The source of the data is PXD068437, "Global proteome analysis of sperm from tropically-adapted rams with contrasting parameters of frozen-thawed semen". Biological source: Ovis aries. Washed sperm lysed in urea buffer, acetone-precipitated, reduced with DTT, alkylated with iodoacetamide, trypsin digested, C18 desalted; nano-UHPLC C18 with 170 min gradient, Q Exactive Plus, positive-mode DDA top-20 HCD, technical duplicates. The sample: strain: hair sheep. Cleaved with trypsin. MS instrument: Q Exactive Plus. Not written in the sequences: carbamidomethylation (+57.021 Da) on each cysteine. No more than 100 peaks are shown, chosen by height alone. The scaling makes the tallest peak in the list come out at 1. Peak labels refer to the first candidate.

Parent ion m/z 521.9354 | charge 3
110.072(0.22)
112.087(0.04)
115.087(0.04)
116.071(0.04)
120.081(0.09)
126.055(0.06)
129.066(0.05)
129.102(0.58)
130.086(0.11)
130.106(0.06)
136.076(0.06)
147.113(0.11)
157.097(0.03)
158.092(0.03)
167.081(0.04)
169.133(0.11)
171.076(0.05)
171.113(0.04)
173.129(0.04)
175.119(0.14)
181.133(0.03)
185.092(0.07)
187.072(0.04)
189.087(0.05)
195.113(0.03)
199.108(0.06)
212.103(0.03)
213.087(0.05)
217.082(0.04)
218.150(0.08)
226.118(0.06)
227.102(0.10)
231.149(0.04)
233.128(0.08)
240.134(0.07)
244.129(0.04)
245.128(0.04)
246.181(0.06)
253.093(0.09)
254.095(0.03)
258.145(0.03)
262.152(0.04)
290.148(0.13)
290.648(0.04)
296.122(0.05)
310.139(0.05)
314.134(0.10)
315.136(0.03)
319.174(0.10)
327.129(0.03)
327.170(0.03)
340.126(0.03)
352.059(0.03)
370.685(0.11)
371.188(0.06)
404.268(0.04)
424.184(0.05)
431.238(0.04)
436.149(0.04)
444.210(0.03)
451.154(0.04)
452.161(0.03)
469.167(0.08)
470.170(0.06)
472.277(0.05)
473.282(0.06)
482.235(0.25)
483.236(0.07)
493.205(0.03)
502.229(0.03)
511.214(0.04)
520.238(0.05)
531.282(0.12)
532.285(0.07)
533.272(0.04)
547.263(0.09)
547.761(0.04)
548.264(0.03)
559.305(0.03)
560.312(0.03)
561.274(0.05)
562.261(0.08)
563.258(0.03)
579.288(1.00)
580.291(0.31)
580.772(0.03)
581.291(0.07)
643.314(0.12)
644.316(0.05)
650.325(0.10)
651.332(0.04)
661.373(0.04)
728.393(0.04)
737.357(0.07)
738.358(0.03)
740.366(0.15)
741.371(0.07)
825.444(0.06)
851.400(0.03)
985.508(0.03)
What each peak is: y_1 (175.119); y_2 (262.152); y_3 (319.174); y_4 (482.235); y_5 (579.288); y_5^2+ (290.148); y_6 (650.325); y_7 (737.357); y_8 (851.400); y_11^2+ (580.772); b_2^2+ (129.102); b_3 (404.268); b_9 (985.508); y_1-NH3 (158.092); y_2-NH3 (245.128); y_5-H2O (561.274); y_5-NH3 (562.261); b_10-NH3^2+ (533.272); b_12-NH3^2+ (643.314); int(PD-CO) (185.092); int(PP) (195.113); int(PD) (213.087); int(PPD) (310.139); int(PDN) (327.129); int(PPDN) (424.184); int(PPDNS) (511.214); Imm-R-NH3 (112.087); Imm-F (120.081); Imm-Y (136.076); y_5^2+ iso1 (290.648); y_4 iso1 (483.236); y_5 iso1 (580.291); y_5 iso2 (581.291); y_6 iso1 (651.332); y_7 iso1 (738.358)
ID: KKFPPDNSAPYGSR
Estimated confidence: very high
Close rivals: nothing close
Mods: none
Precursor error: +0.1 ppm
Cleavages seen: 10 of 13
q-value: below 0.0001
Residues whose order the peaks leave open: P4-D6